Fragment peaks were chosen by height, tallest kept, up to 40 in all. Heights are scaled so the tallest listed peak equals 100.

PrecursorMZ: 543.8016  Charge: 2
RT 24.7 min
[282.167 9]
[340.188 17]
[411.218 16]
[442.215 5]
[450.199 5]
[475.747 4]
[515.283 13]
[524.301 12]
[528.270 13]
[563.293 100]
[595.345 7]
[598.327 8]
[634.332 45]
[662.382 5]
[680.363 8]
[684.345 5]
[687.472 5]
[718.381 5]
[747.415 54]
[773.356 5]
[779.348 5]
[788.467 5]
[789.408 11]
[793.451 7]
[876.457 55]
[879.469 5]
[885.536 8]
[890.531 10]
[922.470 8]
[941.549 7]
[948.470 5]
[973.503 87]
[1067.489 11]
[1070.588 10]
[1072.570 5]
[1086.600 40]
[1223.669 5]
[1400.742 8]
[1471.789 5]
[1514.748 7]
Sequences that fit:
  LPELAPSGFR (confidence 99%)
Elemental formula: C50H79N13O14
Share of listed intensity explained: 64%
Bond coverage: 5 of 9
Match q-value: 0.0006
Source protein: Tsukushi (TSKU, Q8WUA8)
Order not fixed by the main ion series: P6-R10
Labelled peaks: {"y5": 563.293, "y6": 634.332, "y7": 747.415, "y8": 876.457, "y9": 973.503, "b3": 340.188, "b5": 524.301, "parent": 1086.600}

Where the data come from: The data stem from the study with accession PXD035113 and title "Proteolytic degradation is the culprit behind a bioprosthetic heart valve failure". Derived from Homo sapiens. The proteins underwent trypsin digestion. Spectra from maXis.